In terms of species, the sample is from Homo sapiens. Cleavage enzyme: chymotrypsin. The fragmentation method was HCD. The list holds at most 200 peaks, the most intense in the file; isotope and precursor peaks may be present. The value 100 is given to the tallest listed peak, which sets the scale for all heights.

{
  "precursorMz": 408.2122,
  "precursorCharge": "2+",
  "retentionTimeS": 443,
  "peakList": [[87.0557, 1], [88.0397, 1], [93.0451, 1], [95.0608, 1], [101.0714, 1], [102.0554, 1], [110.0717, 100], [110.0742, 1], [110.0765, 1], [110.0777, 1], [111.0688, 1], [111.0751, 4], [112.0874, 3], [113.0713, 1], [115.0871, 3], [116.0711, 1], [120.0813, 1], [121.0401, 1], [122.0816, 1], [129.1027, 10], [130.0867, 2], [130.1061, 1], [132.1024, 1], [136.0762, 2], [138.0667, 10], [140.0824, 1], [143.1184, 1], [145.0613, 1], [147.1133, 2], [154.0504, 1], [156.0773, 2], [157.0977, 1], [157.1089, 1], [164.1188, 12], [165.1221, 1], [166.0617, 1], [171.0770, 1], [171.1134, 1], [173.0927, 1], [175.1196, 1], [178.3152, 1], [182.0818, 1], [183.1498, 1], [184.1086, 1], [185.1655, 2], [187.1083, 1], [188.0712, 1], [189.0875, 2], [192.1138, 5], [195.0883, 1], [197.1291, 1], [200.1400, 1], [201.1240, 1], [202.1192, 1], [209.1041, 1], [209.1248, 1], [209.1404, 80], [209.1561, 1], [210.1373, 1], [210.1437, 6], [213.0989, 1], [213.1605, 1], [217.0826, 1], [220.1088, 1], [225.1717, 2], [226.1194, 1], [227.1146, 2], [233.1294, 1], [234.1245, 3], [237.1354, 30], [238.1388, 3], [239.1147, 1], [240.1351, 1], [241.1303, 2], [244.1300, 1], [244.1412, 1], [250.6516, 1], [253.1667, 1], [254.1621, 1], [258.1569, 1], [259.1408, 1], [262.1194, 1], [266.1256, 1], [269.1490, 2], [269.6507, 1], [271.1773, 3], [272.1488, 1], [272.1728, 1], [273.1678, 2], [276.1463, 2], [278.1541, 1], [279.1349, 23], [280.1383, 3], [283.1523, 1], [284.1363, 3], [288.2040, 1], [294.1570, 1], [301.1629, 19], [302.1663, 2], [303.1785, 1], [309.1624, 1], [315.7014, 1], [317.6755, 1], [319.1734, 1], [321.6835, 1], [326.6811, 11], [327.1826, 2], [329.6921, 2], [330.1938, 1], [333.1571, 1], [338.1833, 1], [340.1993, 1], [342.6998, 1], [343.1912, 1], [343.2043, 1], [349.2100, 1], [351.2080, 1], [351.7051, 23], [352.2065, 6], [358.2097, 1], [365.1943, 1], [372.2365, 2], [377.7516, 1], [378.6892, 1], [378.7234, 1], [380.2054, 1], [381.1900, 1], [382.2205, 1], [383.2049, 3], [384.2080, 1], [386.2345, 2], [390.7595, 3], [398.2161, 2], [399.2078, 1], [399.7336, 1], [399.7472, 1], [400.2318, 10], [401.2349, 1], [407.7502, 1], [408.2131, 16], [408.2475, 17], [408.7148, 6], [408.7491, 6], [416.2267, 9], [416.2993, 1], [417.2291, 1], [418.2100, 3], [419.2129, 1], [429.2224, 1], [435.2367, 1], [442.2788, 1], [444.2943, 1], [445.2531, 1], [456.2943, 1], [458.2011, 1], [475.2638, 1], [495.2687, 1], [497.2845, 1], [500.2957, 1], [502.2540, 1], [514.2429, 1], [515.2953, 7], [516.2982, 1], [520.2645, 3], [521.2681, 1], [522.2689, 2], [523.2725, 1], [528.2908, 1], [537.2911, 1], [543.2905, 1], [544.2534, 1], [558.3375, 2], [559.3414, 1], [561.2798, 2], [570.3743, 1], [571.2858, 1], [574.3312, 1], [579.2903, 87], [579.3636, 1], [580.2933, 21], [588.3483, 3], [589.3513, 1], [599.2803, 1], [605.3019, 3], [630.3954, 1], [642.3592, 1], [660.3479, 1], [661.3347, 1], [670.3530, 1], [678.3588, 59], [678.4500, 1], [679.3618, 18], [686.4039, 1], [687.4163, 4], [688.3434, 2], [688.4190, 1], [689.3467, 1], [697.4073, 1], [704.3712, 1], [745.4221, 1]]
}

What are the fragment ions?
110.07	immonium H
112.09	immonium R-NH3
129.10	internal VG-CO
130.11	internal VG-CO isotope
136.08	immonium Y
145.06	internal GS
157.10	internal VG
182.08	y1
209.14	a2
210.14	a2 isotope
226.12	internal VGS-H2O
237.14	b2
238.14	b2 isotope
244.13	internal VGS
244.14	internal SR
254.16	internal RP
269.15	b5^2
269.65	b5^2 isotope
276.15	b3-H2O
279.13	y2
280.14	y2 isotope
283.15	internal GSR-H2O
294.16	b3
301.16	internal GSR
302.17	internal GSR isotope
309.16	b6-NH3^2
317.68	b6^2
381.19	b4
398.22	internal GSRP
399.21	precursor-H2O^2
400.23	internal VGSR
401.23	internal VGSR isotope
408.21	precursor^2
408.71	precursor^2 isotope
417.23	y3-H2O
418.21	y3-NH3
419.21	y3-NH3 isotope
435.24	y3
520.26	b5-NH3
521.27	b5-NH3 isotope
522.27	y4
523.27	y4 isotope
537.29	b5
561.28	y5-H2O
579.29	y5
580.29	y5 isotope
660.35	y6-H2O
661.33	y6-NH3
678.36	y6
679.36	y6 isotope

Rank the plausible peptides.
HVGSRPY
P(correct): 98%